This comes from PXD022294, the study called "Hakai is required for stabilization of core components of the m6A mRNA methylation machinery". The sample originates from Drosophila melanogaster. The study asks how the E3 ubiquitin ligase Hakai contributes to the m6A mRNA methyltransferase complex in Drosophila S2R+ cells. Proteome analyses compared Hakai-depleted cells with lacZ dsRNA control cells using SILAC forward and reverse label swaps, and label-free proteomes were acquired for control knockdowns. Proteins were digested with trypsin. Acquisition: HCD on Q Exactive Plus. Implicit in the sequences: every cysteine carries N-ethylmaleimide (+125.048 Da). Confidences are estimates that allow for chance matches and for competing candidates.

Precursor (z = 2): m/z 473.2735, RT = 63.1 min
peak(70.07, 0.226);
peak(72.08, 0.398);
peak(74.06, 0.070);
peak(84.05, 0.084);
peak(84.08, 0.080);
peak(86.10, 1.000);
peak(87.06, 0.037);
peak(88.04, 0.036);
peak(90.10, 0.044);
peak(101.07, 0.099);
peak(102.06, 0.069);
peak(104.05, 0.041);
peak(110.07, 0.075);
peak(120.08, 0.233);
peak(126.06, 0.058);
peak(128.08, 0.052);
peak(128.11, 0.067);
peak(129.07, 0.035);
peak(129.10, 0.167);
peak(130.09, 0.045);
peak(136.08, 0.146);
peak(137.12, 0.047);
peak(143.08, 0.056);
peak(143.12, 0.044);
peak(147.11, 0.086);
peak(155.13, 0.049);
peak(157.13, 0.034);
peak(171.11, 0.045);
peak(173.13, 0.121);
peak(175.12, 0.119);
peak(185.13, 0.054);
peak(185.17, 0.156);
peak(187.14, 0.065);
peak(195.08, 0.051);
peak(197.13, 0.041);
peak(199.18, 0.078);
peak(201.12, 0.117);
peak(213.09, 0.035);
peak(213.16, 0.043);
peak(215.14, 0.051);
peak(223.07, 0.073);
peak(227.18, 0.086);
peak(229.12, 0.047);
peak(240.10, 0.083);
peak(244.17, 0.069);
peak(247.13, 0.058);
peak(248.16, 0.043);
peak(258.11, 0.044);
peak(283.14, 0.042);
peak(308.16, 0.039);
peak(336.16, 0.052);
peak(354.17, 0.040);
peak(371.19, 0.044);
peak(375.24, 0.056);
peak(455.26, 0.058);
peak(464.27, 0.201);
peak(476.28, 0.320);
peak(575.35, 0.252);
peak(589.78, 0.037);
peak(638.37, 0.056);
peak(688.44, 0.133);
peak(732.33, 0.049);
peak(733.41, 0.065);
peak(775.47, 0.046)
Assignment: (+42.01)-QSLVTLSR, probability 85%
Modifications: acetylation on the N-terminus
Elemental formula: C40H72N12O14
Precursor mass error: +3.5 ppm
Share of listed intensity explained: 57%
Bonds covered: 6 of 7
From protein: Uncharacterized protein, isoform C (Dmel\CG11883, A8DY95)
Location: 689-696
Observed mass: 944.532 Da
Ions assigned:
peak(70.07, 0.226) [unassigned];
peak(72.08, 0.398) [imm(V)];
peak(74.06, 0.070) [imm(T)];
peak(84.05, 0.084) [imm(Q-NH3)];
peak(84.08, 0.080) [unassigned];
peak(86.10, 1.000) [imm(L/I)];
peak(87.06, 0.037) [unassigned];
peak(88.04, 0.036) [unassigned];
peak(90.10, 0.044) [unassigned];
peak(101.07, 0.099) [imm(Q)];
peak(102.06, 0.069) [unassigned];
peak(104.05, 0.041) [unassigned];
peak(110.07, 0.075) [unassigned];
peak(120.08, 0.233) [unassigned];
peak(126.06, 0.058) [unassigned];
peak(128.08, 0.052) [unassigned];
peak(128.11, 0.067) [unassigned];
peak(129.07, 0.035) [unassigned];
peak(129.10, 0.167) [unassigned];
peak(130.09, 0.045) [unassigned];
peak(136.08, 0.146) [unassigned];
peak(137.12, 0.047) [unassigned];
peak(143.08, 0.056) [a1];
peak(143.12, 0.044) [unassigned];
peak(147.11, 0.086) [unassigned];
peak(155.13, 0.049) [unassigned];
peak(157.13, 0.034) [unassigned];
peak(171.11, 0.045) [unassigned];
peak(173.13, 0.121) [int. SL-CO];
peak(175.12, 0.119) [y1];
peak(185.13, 0.054) [unassigned];
peak(185.17, 0.156) [int. LV-CO];
peak(187.14, 0.065) [int. TL-CO];
peak(195.08, 0.051) [unassigned];
peak(197.13, 0.041) [int. TL-H2O];
peak(199.18, 0.078) [unassigned];
peak(201.12, 0.117) [int. SL];
peak(213.09, 0.035) [unassigned];
peak(213.16, 0.043) [int. LV];
peak(215.14, 0.051) [int. TL];
peak(223.07, 0.073) [unassigned];
peak(227.18, 0.086) [unassigned];
peak(229.12, 0.047) [unassigned];
peak(240.10, 0.083) [b2-H2O];
peak(244.17, 0.069) [unassigned];
peak(247.13, 0.058) [unassigned];
peak(248.16, 0.043) [unassigned];
peak(258.11, 0.044) [b2];
peak(283.14, 0.042) [unassigned];
peak(308.16, 0.039) [unassigned];
peak(336.16, 0.052) [unassigned];
peak(354.17, 0.040) [b3-NH3];
peak(371.19, 0.044) [b3];
peak(375.24, 0.056) [y3];
peak(455.26, 0.058) [unassigned];
peak(464.27, 0.201) [p-H2O 2+];
peak(476.28, 0.320) [y4];
peak(575.35, 0.252) [y5];
peak(589.78, 0.037) [unassigned];
peak(638.37, 0.056) [unassigned];
peak(688.44, 0.133) [y6];
peak(732.33, 0.049) [unassigned];
peak(733.41, 0.065) [unassigned];
peak(775.47, 0.046) [y7]